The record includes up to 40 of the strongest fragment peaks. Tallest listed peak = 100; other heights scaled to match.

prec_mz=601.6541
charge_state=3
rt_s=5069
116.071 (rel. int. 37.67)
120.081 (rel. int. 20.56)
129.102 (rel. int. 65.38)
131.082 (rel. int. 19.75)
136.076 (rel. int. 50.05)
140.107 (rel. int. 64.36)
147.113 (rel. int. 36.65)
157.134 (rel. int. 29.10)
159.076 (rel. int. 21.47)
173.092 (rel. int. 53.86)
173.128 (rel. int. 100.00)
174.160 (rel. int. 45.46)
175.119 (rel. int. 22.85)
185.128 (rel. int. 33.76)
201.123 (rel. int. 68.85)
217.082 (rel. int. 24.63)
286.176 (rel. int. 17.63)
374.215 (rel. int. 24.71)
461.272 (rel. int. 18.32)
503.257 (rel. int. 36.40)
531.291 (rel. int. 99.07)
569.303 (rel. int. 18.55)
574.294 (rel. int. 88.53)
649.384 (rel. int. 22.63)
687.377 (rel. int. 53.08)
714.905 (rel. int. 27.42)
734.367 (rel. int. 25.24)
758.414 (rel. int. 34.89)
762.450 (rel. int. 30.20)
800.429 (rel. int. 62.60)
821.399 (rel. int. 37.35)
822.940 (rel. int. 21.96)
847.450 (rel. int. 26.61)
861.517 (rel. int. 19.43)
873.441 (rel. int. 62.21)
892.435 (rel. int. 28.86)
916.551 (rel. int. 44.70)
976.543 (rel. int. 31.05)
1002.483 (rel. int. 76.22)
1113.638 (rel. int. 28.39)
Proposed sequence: ASSEMALYQK(+56.03)K(+56.03)HGIK (uncertain)
Measured neutral mass: 1801.940 Da
Matched peaks:
129.102: y1-H2O+
131.082: a2+
136.076: imm Y
147.113: y1+
159.076: b2+
649.384: y10++
714.905: y11++
822.940: y13++
1113.638: y8+

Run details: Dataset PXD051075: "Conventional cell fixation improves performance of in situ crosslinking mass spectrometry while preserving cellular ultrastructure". Species in the dataset: Escherichia coli and Homo sapiens. Conditions of this sample: strain: A549; material: cells; treatment: no fixation; dose: 1 mM labeling reagent; time: 30 min labeling; medium: Ham's F-12K with 10% FBS. Cleaved with trypsin. Instrument and fragmentation method: Orbitrap Eclipse, HCD.